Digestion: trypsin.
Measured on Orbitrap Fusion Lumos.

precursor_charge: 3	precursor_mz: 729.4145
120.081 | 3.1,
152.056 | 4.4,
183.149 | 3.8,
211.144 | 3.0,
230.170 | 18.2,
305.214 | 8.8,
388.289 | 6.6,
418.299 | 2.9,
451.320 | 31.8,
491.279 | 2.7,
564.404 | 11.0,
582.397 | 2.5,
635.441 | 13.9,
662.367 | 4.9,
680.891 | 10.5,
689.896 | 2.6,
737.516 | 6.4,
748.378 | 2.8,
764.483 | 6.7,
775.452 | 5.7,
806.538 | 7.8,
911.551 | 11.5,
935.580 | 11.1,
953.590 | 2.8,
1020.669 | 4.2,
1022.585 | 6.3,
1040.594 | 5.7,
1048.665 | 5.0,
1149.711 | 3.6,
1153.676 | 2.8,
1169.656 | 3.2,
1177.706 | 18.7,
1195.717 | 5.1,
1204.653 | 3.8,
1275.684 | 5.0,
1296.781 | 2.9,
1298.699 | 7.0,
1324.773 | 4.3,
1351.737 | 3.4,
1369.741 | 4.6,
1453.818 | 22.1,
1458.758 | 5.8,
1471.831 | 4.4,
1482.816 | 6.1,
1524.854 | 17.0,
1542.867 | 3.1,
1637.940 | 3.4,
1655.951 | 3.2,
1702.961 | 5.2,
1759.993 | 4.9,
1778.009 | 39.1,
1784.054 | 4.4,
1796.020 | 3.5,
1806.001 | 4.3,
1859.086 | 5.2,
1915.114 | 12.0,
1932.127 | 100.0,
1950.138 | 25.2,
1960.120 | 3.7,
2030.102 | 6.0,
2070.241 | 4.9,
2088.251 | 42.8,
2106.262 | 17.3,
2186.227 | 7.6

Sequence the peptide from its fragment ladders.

The neutral mass is 2185.222 Da for the 3+ precursor at m/z 729.4145.

Start at 19.018 (water plus a proton) and follow the y series from the C-terminus:
y1 451.320: +432.302 = K(+304.21)
y2 564.404: +113.084 = L/I
y3 635.441: +71.037 = A
y4 764.483: +129.042 = E
y5 911.551: +147.068 = F
y6 1040.594: +129.043 = E
y7 1153.676: +113.082 = L/I
End of the y ladder to MH+: 1032.55 = a stretch that the mass alone does not identify

b ions read from the N-terminal end; the starting point is a proton (1.007):
b1 737.516: +736.509 = K(+304.21) with the terminal +304.21
b? 1275.684: +538.168 = a stretch that the mass alone does not identify

Across the two ladders, b 737.516 to the complement of y 1153.676: 296.04 = a stretch that the mass alone does not identify

These singly charged ions give only part of the sequence: [TMTpro]-K[TMTpro]<296.04>LEFEALK[TMTpro]. L = Leu or Ile.

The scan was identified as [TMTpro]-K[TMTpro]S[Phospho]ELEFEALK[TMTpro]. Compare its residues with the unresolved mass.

Gap 296.04 -> S[Phospho]E (296.041)
Peptide mass: 2185.222 Da (calculated).

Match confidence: very strong
Explained peaks:
* 451.320 = y1
* 564.404 = y2
* 635.441 = y3
* 764.483 = y4
* 911.551 = y5
* 1040.594 = y6
* 1153.676 = y7
* 737.516 = b1
* 1275.684 = b5
* 1022.585 = y6-H2O
* 1351.737 = y9-H3PO4
* 806.538 = b2-H3PO4
* 935.580 = b3-H3PO4
* 1048.665 = b4-H3PO4
* 1177.706 = b5-H3PO4
* 1324.773 = b6-H3PO4
* 1453.818 = b7-H3PO4
* 1524.854 = b8-H3PO4
* 1637.940 = b9-H3PO4
* 2186.227 = precursor
* 120.081 = immonium F
* 305.214 = intact tag